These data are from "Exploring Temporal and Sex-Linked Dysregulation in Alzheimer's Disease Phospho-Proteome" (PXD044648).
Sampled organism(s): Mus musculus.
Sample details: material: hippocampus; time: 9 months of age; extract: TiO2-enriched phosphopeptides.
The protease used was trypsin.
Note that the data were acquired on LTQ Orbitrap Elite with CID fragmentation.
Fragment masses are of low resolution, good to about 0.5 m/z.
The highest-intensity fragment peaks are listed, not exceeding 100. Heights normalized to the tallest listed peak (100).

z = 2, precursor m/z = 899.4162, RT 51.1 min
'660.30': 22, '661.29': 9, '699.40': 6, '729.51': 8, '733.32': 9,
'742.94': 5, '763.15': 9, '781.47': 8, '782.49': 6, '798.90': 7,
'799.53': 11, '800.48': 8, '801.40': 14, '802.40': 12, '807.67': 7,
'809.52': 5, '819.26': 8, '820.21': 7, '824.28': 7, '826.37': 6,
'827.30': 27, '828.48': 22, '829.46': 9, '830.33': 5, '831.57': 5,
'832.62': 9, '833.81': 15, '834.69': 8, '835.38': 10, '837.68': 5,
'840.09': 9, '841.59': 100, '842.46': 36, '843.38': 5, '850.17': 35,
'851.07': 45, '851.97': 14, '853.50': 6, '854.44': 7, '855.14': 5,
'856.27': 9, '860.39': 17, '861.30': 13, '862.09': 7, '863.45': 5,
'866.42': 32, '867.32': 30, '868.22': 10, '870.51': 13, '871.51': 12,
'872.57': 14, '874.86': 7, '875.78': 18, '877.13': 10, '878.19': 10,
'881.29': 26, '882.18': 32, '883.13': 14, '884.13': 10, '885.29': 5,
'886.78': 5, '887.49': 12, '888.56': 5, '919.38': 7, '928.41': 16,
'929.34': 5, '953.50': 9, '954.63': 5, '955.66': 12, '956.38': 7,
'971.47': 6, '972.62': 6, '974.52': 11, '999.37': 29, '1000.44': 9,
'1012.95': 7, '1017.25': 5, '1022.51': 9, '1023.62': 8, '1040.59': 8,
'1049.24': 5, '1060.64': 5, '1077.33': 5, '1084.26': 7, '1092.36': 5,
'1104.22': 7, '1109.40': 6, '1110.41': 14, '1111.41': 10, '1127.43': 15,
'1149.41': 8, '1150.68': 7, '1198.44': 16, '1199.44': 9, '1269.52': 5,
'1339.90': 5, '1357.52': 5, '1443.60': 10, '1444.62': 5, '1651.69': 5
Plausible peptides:
1. IAGISSAAQATS(ph)PTDEAK 98%
Elemental formula: C71H121N20O32P
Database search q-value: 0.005
Protein: Catenin alpha-2 (Ctnna2, Q61301)
Protein positions: 251-268
Neutral mass: 1796.818 Da
Peptide ends: one end was not made by the enzyme
Peak identities:
- parent-H3PO4²⁺, 850.17
- y(9), 999.37
- y(7), 827.30
- y(6), 660.30
- y(8), 928.41
- y(11), 1198.44
- y(10), 1127.43
- b(10), 870.51
- b(9), 799.53
- y(14), 1443.60
- b(11)-H2O, 953.50
- y(11) isotope, 1199.44
- y(6) isotope, 661.29
- y(9) isotope, 1000.44
- b(9)-H2O, 781.47
- b(12)-H3PO4, 1040.59
- b(11), 971.47
- b(10)-NH3, 853.50
- y(10)-H2O, 1109.40
- y(8) isotope, 929.34
- b(11)-H2O isotope, 954.63
- y(8)-H3PO4, 830.33
- y(12), 1269.52
- y(14) isotope, 1444.62
- b(17), 1651.69